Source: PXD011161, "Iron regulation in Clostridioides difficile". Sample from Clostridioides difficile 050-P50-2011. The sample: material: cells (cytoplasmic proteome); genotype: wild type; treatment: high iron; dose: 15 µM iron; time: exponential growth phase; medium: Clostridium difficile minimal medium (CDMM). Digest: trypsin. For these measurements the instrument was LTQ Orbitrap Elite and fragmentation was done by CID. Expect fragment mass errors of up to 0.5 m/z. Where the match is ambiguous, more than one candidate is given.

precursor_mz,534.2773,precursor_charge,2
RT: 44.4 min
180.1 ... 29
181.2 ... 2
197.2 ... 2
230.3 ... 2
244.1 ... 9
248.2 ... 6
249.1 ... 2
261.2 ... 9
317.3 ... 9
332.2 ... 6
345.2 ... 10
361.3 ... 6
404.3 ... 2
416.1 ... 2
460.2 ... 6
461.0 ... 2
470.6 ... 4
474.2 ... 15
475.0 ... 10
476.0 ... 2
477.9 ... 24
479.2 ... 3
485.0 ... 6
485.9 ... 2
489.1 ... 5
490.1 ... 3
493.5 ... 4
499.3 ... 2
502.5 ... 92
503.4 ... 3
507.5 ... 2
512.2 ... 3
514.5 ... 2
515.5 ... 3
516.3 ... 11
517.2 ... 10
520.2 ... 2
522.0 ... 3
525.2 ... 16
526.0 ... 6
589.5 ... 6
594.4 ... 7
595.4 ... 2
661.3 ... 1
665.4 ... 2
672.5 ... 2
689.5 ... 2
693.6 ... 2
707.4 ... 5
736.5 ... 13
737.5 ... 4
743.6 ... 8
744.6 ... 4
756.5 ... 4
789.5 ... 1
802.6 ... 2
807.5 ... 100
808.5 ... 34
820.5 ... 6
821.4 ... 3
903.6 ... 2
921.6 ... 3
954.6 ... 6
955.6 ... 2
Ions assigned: 248.2 -> y2 | 361.3 -> y3 | 474.2 -> y4 | 589.5 -> y5 | 736.5 -> y6 | 807.5 -> y7 | 954.6 -> y8 | 477.9 -> y8++ | 261.2 -> b2 | 332.2 -> b3 | 479.2 -> b4 | 594.4 -> b5 | 707.4 -> b6 | 820.5 -> b7 | 921.6 -> b8 | 789.5 -> y7-H2O | 689.5 -> b6-H2O | 903.6 -> b8-H2O | 525.2 -> prec-H2O++ | 595.4 -> b5 iso1 | 737.5 -> y6 iso1 | 808.5 -> y7 iso1 | 821.4 -> b7 iso1 | 955.6 -> y8 iso1
Proposed sequence: LM(ox)AM(ox)DLLTK
P(correct): 99%
Other candidates: none
Monoisotopic mass: 1066.5403 Da | Backbone bonds with an ion: 8 of 8 | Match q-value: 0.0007 | Precursor neutral mass: 1066.540 Da | Residues whose order the peaks leave open: none